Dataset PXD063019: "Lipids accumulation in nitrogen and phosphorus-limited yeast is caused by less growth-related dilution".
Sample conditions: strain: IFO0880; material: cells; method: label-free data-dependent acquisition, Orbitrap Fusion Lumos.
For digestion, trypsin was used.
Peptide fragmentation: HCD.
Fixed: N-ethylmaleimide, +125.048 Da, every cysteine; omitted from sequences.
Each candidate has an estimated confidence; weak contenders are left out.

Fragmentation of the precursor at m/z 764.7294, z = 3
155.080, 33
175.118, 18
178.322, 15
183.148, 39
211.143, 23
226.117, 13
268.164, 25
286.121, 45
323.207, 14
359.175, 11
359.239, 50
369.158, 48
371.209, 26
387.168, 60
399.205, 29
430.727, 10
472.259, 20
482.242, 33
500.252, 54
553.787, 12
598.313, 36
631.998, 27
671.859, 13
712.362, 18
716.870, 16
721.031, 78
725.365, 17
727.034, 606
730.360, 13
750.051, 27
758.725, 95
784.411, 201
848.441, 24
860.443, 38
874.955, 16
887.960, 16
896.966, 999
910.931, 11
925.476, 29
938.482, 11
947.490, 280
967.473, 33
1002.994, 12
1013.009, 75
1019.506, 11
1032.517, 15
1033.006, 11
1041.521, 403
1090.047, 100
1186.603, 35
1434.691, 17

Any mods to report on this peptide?
No modifications to list.

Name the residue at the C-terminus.
Arginine, R.

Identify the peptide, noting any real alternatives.
LPGMTPQPQRPGATPTSTDAIR
Match probability: 0.99
Could also be: none found

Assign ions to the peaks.
* 155.080 = internal-PG
* 175.118 = y1
* 183.148 = a2
* 211.143 = b2
* 226.117 = internal-PQ
* 268.164 = b3
* 286.121 = internal-PGM
* 359.239 = y3
* 371.209 = a4
* 387.168 = internal-PGMT
* 399.205 = b4
* 430.727 = y8 2+
* 472.259 = a5
* 482.242 = b5-H2O
* 500.252 = b5
* 553.787 = b10 2+
* 671.859 = y13 2+
* 716.870 = b14 2+
* 725.365 = b7
* 727.034 = y21 3+
* 758.725 = precursor-H2O 3+
* 784.411 = y15 2+
* 848.441 = y16 2+
* 860.443 = y8
* 887.960 = y17-H2O 2+
* 896.966 = y17 2+
* 938.482 = y18-H2O 2+
* 947.490 = y18 2+
* 967.473 = b19 2+
* 1002.994 = b20 2+
* 1013.009 = y19 2+
* 1033.006 = y20-NH3 2+
* 1041.521 = y20 2+
* 1090.047 = y21 2+
* 1186.603 = y12